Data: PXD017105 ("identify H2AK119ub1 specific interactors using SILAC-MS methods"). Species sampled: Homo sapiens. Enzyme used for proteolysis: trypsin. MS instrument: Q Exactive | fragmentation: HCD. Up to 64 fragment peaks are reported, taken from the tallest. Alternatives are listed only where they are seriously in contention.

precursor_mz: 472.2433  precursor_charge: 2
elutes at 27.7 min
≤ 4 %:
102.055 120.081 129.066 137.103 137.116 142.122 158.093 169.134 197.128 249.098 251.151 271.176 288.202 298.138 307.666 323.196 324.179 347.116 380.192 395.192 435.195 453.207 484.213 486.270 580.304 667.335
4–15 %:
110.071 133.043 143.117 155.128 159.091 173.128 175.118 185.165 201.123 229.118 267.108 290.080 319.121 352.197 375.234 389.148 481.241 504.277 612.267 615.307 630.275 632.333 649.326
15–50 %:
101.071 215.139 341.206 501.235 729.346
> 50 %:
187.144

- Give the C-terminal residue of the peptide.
  It is lysine (K).

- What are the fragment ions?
  155.128  y1 +K[Label:13C(6)15N(2)]
341.206  y2 +W
501.235  y3 +C[Carbamidomethyl]
630.275  y4 +E
729.346  y5 +V
215.139  b2 +TL
137.116  y1-H2O
323.196  y2-H2O
324.179  y2-NH3
484.213  y3-NH3
612.267  y4-H2O
197.128  b2-H2O
187.144  a2
201.123  internal VE-CO
229.118  internal VE
290.080  internal EC[Carbamidomethyl]
319.121  internal C[Carbamidomethyl]W-CO
347.116  internal C[Carbamidomethyl]W
389.148  internal VEC[Carbamidomethyl]
102.055  Imm-E
133.043  Imm-C(cam)
159.091  Imm-W

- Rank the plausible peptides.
  TLVEC[Carbamidomethyl]WK[Label:13C(6)15N(2)] - firm